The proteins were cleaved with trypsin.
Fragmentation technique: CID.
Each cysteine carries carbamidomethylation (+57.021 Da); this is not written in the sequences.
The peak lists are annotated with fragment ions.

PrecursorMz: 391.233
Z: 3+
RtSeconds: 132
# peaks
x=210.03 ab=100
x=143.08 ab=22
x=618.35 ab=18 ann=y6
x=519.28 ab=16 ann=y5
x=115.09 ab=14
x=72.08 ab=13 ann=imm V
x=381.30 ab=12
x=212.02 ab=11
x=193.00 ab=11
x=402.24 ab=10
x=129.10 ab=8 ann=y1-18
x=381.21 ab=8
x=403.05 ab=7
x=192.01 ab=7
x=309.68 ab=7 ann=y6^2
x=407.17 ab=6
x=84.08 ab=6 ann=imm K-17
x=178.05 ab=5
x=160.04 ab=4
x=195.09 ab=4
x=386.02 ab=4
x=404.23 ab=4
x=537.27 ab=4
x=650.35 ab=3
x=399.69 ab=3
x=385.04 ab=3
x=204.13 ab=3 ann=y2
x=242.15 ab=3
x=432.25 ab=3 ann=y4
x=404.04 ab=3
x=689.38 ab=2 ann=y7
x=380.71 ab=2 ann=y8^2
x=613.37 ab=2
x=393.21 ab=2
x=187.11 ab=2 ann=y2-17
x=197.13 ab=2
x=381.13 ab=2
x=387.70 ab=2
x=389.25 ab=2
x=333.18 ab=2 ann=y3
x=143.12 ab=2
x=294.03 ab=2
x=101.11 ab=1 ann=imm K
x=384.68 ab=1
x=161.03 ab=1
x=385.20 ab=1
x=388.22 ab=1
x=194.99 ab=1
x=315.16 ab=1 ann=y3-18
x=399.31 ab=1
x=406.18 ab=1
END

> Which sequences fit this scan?
ALARAAVSVEGK - firm

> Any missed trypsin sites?
1 skipped, after R4.